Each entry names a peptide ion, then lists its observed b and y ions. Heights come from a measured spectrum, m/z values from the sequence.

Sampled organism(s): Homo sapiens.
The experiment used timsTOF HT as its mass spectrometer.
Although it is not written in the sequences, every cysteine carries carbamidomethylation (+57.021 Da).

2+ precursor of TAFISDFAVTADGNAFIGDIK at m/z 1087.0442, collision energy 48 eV
260.197 13 y2
320.160 87 b3
375.224 13 y3
432.245 100 y4
433.245 74 b4
520.277 21 b5
545.329 29 y5
635.304 52 b6
692.398 35 y6
763.435 25 y7
782.372 44 b7
853.409 67 b8
877.478 12 y8
934.499 39 y9
952.477 33 b9
1049.526 63 y10
1053.525 6 b10
1120.563 58 y11
1124.562 8 b11
1221.611 24 y12
1239.589 6 b12
1296.611 12 b13
1320.679 37 y13
1391.717 10 y14
1410.654 8 b14
1481.691 6 b15
1538.785 7 y15
1653.812 12 y16

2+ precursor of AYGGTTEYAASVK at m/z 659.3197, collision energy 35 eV
292.129 94 b3
404.250 35 y4
450.198 100 b5
475.287 98 y5
638.351 44 y6
680.289 43 b7
767.393 35 y7
868.441 51 y8
969.489 34 y9
1026.510 45 y10
1083.532 71 y11
1246.595 36 y12

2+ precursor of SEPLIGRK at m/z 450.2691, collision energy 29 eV
217.082 80 b2
303.214 39 y2
360.235 44 y3
473.319 82 y4
586.404 100 y5
683.456 71 y6

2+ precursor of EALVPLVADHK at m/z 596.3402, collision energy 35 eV
284.172 42 y2
314.171 64 b3
399.199 25 y3
470.236 40 y4
569.304 29 y5
682.388 36 y6
779.441 100 y7
878.509 39 y8
991.594 40 y9

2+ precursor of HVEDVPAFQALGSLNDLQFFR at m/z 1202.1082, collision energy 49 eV
366.177 18 b3
469.256 11 y3
481.204 64 b4
580.273 100 b5
597.314 10 y4
677.325 14 b6
710.398 18 y5
748.362 49 b7
825.425 11 y6
895.431 14 b8
939.468 15 y7
1023.489 18 b9
1052.552 19 y8
1094.526 41 b10
1139.584 13 y9
1196.606 39 y10
1207.611 19 b11
1264.632 14 b12
1309.690 15 y11
1380.727 11 y12
1464.748 12 b14
1508.786 14 y13